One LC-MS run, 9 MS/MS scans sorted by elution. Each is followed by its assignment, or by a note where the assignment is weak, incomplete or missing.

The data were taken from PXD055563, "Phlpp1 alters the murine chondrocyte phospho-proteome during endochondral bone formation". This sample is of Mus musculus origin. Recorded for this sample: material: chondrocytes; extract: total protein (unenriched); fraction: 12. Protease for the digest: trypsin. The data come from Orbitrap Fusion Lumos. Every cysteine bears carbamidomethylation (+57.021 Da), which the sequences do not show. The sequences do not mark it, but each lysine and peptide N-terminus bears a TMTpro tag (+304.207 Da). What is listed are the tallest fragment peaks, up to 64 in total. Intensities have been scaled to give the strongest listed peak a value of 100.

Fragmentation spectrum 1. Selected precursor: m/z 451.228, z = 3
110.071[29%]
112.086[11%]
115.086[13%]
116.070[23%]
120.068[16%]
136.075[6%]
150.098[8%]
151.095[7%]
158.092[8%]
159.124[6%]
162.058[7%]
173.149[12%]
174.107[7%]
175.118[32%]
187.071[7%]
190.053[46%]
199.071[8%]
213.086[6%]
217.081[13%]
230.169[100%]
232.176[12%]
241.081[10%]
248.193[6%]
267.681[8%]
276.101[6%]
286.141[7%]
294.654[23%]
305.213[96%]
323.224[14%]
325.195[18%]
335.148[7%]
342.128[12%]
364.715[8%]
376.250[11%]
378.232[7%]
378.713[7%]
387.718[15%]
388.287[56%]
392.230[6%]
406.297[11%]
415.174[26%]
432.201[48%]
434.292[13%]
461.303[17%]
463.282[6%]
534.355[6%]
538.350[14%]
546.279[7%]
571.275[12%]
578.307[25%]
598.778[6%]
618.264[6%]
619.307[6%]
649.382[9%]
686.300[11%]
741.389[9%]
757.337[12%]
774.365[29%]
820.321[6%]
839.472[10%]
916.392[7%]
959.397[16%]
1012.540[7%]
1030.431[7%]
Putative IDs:
- ASDADRPCR	99%
Matched peaks: imm R-NH3 = 112.086, y1-NH3 = 158.092, y1 = 175.118, y4-NH3++ = 286.141, y4++ = 294.654, cleaved tag = 305.213, y2 = 335.148, b1 = 376.250, y3-NH3 = 415.174, y3 = 432.201, b2 = 463.282, y4-NH3 = 571.275, b3 = 578.307, y5-NH3 = 686.300, y6-NH3 = 757.337, y6 = 774.365, y8-NH3 = 959.397

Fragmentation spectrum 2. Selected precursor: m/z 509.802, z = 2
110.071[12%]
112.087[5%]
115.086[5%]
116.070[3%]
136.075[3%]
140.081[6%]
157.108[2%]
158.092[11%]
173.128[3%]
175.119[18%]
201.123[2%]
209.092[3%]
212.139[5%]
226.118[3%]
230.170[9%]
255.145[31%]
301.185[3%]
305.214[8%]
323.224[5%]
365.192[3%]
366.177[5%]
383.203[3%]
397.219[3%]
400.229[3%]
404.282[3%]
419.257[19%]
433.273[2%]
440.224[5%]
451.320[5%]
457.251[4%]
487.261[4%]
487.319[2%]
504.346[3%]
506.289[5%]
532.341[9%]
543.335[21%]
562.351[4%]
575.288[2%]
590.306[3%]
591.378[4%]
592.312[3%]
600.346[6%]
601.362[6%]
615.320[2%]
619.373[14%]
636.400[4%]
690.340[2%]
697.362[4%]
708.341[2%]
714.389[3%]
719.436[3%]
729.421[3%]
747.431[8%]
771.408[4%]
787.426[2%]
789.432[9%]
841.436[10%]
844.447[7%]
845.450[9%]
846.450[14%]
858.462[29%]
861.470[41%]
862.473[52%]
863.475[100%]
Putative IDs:
- VSAPAGGR	45%
Matched peaks: imm R-NH3 = 112.087, y1-H2O = 157.108, y1-NH3 = 158.092, y1 = 175.119, cleaved tag = 305.214, b1 = 404.282, y5-NH3 = 440.224, y5 = 457.251, b3 = 562.351, y7 = 615.320

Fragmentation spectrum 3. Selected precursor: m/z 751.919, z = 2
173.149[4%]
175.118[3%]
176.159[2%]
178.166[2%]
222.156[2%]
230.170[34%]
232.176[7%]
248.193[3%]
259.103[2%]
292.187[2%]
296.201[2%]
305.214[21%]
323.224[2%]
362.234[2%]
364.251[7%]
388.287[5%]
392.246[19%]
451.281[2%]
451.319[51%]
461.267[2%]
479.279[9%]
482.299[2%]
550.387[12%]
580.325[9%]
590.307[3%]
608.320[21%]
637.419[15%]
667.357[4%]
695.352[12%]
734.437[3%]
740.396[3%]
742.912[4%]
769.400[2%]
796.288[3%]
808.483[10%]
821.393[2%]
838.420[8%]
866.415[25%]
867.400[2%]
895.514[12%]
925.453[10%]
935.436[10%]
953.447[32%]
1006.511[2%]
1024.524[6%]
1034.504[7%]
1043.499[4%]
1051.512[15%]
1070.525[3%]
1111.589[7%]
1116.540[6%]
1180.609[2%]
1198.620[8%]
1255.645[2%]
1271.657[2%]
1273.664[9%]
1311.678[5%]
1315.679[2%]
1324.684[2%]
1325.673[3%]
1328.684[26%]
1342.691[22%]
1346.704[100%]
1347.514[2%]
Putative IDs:
- SSESGNSVK	99%
Matched peaks: SGN internal = 259.103, cleaved tag = 305.214, a1 = 364.251, b1 = 392.246, a2 = 451.281, y1 = 451.319, b2-H2O = 461.267, b2 = 479.279, y2 = 550.387, a3 = 580.325, b3-H2O = 590.307, b3 = 608.320, y3 = 637.419, a4 = 667.357, b4 = 695.352, y4-NH3 = 734.437, prec-H2O++ = 742.912, y5 = 808.483, a6 = 838.420, b6 = 866.415, y6 = 895.514, a7 = 925.453, b7-H2O = 935.436, b7 = 953.447, b8-H2O = 1034.504, y8 = 1111.589

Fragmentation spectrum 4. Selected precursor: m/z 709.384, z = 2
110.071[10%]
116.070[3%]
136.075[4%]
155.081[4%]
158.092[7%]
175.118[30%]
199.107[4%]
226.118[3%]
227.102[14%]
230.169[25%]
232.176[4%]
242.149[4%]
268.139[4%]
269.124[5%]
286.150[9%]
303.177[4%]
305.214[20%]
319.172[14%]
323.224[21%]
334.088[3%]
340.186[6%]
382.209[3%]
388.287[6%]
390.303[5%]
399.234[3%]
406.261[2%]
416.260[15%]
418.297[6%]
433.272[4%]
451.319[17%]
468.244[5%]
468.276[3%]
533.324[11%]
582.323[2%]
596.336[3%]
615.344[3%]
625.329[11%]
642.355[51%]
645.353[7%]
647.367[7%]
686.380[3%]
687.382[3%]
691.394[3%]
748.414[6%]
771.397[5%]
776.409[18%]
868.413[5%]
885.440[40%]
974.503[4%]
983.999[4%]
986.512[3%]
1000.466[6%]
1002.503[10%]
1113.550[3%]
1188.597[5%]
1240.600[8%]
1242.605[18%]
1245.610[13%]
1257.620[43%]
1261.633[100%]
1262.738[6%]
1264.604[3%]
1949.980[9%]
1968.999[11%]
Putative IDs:
- LDNEPEIQR	99%
Matched peaks: y1-NH3 = 158.092, y1 = 175.118, y2-NH3 = 286.150, y2 = 303.177, cleaved tag = 305.214, PEI internal = 340.186, a1 = 390.303, y3-NH3 = 399.234, y3 = 416.260, b1 = 418.297, PEIQ internal = 468.244, b2 = 533.324, y5-NH3 = 625.329, y5 = 642.355, b3 = 647.367, a4 = 748.414, y6 = 771.397, b4 = 776.409, y7-NH3 = 868.413, y7 = 885.440, a6 = 974.503, y8 = 1000.466, b6 = 1002.503

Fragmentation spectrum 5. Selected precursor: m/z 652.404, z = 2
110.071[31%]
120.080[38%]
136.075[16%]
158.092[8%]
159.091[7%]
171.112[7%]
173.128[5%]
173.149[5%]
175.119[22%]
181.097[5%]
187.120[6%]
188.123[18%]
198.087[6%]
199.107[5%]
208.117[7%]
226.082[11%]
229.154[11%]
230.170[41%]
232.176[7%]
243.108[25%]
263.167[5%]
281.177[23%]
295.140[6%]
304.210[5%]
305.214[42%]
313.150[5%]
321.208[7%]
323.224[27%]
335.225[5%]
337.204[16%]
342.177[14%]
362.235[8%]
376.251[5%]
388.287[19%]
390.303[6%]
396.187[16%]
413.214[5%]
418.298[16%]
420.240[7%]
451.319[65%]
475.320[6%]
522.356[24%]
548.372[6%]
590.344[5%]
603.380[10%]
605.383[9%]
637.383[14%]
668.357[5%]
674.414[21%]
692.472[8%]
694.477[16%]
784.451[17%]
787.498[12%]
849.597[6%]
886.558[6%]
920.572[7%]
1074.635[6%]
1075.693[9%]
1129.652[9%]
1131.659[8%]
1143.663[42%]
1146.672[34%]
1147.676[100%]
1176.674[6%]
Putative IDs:
- GLAGAIVVSGR	90%
Matched peaks: y1-NH3 = 158.092, y1 = 175.119, cleaved tag = 305.214, b1 = 362.235, b2 = 475.320, b4 = 603.380, b5 = 674.414, b6 = 787.498, b7 = 886.558

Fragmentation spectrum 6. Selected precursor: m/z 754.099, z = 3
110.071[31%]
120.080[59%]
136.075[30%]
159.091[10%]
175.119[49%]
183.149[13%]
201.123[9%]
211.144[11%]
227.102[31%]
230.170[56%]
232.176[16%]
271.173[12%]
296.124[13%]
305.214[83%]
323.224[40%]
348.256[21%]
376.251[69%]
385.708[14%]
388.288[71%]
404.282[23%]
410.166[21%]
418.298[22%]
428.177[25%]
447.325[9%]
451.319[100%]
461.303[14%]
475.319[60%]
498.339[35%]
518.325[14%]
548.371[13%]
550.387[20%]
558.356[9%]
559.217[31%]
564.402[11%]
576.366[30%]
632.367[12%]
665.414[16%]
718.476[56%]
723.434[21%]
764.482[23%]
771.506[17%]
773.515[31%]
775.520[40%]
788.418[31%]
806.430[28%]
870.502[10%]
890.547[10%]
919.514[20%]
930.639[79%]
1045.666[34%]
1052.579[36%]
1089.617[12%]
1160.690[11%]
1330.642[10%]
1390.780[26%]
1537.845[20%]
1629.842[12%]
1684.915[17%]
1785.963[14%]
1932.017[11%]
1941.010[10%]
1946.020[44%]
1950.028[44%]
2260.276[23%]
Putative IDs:
- AVTFFTEDDKPLLR	99%
Matched peaks: imm F = 120.080, y1 = 175.119, y2-NH3 = 271.173, cleaved tag = 305.214, a1 = 348.256, b1 = 376.251, a2 = 447.325, b2 = 475.319, y4 = 498.339, a3 = 548.371, b3-H2O = 558.356, b3 = 576.366, b4 = 723.434, b5 = 870.502, y5 = 930.639, y6 = 1045.666, y7 = 1160.690, b9 = 1330.642, y9 = 1390.780, y10 = 1537.845, y11 = 1684.915, y12 = 1785.963, prec = 2260.276

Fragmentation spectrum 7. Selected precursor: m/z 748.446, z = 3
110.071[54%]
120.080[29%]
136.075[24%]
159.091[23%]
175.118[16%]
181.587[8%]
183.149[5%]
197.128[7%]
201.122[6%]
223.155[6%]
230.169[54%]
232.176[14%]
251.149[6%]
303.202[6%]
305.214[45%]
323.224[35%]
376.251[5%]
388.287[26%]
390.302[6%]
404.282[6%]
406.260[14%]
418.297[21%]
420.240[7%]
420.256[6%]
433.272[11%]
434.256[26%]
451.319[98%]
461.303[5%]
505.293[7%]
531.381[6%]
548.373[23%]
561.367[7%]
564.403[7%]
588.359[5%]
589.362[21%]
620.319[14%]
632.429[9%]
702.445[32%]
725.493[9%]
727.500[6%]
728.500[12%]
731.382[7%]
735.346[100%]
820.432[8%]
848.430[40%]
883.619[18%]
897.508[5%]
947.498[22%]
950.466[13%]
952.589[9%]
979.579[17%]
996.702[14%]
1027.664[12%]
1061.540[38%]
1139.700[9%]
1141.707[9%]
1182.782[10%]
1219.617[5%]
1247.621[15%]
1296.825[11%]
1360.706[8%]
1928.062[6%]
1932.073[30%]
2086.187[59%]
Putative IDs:
- EADDIVNWLKK	99%
Matched peaks: imm W = 159.091, cleaved tag = 305.214, a1 = 406.260, b1 = 434.256, y1 = 451.319, b2 = 505.293, b3 = 620.319, b4 = 735.346, a5 = 820.432, b5 = 848.430, y2 = 883.619, b6 = 947.498, y3 = 996.702, b7 = 1061.540, y4 = 1182.782, a8 = 1219.617, b8 = 1247.621, y5 = 1296.825, b9 = 1360.706

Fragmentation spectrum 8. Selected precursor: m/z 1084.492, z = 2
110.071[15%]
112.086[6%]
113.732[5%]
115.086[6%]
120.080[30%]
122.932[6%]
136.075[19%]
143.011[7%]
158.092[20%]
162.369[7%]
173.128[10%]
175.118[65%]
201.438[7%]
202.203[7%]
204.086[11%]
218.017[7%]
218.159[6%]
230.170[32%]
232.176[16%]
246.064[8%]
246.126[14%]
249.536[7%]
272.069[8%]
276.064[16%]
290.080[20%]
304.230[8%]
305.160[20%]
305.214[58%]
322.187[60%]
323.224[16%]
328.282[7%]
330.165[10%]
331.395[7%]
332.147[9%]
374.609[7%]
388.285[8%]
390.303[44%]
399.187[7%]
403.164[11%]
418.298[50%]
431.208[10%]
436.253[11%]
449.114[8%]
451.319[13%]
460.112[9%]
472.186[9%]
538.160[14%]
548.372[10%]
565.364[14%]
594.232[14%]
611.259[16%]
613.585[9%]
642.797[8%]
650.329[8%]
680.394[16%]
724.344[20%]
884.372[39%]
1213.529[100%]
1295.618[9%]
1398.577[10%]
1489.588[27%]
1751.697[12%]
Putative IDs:
- IFDCDSLECLCEFR	99%
Matched peaks: imm R-NH3 = 112.086, imm F = 120.080, y1-NH3 = 158.092, y1 = 175.118, EC-H2O internal = 272.069, DC internal = 276.064, EC internal = 290.080, y2-NH3 = 305.160, cleaved tag = 305.214, y2 = 322.187, SLE internal = 330.165, a1 = 390.303, LEC internal = 403.164, b1 = 418.298, FDCD internal = 538.160, b2 = 565.364, y4-NH3 = 594.232, y4 = 611.259, b3 = 680.394, y5 = 724.344, y6 = 884.372, y9 = 1213.529

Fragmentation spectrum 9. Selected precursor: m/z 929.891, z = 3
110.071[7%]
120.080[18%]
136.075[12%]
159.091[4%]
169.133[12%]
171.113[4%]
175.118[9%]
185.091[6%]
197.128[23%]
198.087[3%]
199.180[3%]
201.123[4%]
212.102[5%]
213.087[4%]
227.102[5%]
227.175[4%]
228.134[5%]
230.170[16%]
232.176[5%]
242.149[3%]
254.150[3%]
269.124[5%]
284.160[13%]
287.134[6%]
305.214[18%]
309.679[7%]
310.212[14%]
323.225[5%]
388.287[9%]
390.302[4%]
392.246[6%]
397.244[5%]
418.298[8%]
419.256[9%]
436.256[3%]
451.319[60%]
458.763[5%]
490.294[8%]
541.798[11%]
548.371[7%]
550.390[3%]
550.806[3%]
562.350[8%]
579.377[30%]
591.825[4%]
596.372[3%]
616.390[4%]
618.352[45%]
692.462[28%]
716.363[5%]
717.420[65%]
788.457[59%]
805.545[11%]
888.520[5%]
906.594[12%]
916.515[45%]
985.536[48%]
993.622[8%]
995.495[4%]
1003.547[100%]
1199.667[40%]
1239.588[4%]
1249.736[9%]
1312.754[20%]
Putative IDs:
- NAQVAQSPVLLLGGAASTLLQK	99%
Matched peaks: PV-CO internal = 169.133, VA internal = 171.113, SP internal = 185.091, PV internal = 197.128, LL-CO internal = 199.180, LL internal = 227.175, QV internal = 228.134, LQ internal = 242.149, AQS-H2O internal = 269.124, SPV internal = 284.160, AQS internal = 287.134, cleaved tag = 305.214, PVL internal = 310.212, SPVL internal = 397.244, b1 = 419.256, y1 = 451.319, b2 = 490.294, y2-NH3 = 562.350, y2 = 579.377, b3 = 618.352, y3 = 692.462, b4 = 717.420, b5 = 788.457, y4 = 805.545, a6 = 888.520, y5 = 906.594, b6 = 916.515, b7-H2O = 985.536, y6 = 993.622, b7 = 1003.547, b9 = 1199.667, y10 = 1249.736, b10 = 1312.754